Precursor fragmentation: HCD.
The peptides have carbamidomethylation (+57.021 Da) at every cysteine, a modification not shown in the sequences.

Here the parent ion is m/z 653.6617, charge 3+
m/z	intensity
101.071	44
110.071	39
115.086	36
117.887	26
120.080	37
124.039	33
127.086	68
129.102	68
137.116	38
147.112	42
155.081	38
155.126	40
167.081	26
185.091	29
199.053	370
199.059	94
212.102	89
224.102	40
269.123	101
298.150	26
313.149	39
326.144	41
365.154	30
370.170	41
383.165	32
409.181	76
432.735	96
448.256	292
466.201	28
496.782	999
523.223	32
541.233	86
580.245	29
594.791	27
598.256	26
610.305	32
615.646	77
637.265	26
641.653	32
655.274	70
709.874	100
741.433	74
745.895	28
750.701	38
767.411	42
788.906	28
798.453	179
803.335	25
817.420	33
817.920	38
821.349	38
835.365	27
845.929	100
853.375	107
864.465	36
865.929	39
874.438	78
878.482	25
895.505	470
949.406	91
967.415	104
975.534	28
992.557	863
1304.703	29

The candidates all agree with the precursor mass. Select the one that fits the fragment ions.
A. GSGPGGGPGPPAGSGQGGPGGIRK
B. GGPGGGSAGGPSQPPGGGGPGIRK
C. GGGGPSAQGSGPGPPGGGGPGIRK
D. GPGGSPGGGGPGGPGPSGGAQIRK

Answer: B, GGPGGGSAGGPSQPPGGGGPGIRK. The matched b and y ions number 2 for A, 21 for B, 10 for C and 7 for D.

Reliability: 99%
Peak assignments:
496.782 y11(2+)
992.557 y11
895.505 y10
448.256 y10(2+)
798.453 y9
967.415 b13
269.123 b4
845.929 y20(2+)
709.874 y16(2+)
949.406 b13-H2O
212.102 b3
541.233 b8
874.438 y21(2+)
615.646 y22(3+)
741.433 y8
655.274 b10
129.102 y1-H2O
127.086 int. GP-CO
101.071 immonium Q
147.112 y1
326.144 b5
370.170 int. GPSQ
865.929 y21-NH3(2+)
313.149 int. PSQ
155.081 int. GP
817.920 y19(2+) isotope
821.349 b12-H2O
817.420 y19(2+)
383.165 b6
523.223 b8-H2O
365.154 b6-H2O
580.245 b9-H2O
1304.703 y14
185.091 int. PS
975.534 y11-NH3
788.906 y18(2+)
167.081 int. PS-H2O
637.265 b10-H2O
598.256 b9
298.150 a5
878.482 y10-NH3